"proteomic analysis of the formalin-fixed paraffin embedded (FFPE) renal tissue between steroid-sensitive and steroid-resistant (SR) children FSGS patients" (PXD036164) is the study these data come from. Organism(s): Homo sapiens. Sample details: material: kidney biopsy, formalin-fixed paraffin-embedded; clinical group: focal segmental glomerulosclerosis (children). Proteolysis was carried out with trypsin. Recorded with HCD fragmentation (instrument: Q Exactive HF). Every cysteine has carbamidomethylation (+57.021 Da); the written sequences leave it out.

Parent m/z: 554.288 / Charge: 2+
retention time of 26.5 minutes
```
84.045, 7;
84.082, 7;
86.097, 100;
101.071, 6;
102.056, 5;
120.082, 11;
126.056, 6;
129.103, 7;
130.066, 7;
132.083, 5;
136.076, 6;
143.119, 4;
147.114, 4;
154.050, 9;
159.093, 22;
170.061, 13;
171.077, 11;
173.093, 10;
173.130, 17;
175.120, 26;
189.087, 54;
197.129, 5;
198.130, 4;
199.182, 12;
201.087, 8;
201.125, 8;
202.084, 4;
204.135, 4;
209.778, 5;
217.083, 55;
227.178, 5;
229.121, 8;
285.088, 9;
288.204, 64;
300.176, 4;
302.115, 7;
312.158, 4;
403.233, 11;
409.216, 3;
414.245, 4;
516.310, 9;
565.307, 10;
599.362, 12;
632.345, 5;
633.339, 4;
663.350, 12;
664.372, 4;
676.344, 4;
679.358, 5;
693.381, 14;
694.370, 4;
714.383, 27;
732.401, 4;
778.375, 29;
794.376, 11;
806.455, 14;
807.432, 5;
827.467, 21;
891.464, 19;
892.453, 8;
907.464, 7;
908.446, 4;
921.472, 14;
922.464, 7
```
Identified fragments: 86.097 is immonium L/I; 175.120 is y1; 159.093 is immonium W; 693.381 is y5; 806.455 is y6; 921.472 is y7; 565.307 is y4; 84.045 is immonium Q-NH3; 302.115 is b2; 136.076 is immonium Y; 101.071 is immonium Q; 676.344 is y5-NH3; 409.216 is y3
Top hit: WDIQK(fo)YAR 75%
Neutral mass: 1106.561 Da